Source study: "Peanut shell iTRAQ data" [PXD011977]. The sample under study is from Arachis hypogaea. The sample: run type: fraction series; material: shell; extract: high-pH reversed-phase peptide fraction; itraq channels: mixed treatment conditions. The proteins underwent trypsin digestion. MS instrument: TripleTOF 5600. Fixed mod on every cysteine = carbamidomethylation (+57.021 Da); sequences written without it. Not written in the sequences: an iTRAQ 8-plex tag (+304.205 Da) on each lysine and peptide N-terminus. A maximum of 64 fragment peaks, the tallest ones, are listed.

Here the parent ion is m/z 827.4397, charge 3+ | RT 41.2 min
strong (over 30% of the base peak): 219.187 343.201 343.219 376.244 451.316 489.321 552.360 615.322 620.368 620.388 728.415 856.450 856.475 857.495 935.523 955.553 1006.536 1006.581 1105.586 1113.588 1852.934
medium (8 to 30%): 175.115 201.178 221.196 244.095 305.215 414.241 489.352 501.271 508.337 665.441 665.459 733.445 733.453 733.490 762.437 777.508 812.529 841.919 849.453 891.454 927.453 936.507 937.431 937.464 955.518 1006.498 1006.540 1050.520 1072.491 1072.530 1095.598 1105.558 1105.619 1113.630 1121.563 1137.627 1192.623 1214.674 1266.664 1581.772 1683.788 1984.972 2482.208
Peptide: AIMISDAMETGTVQINSAPAR
ID confidence: 0.99
Formula: C97[13C]7H178N29[15N]O35S2 | Error: +10.3 ppm | Share of listed intensity explained: 30% | Bonds covered: 15 of 20 | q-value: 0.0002
Peak assignments: y(1) = 175.115 | y(3) = 343.201 | b(1) = 376.244 | y(4) = 414.241 | b(2) = 489.321 | y(5) = 501.271 | y(6) = 615.322 | b(3) = 620.368 | y(7) = 728.415 | b(4) = 733.453 | y(8) = 856.475 | b(6) = 935.523 | y(9) = 955.518 | b(7) = 1006.540 | y(11)-H2O = 1095.598 | y(11) = 1113.588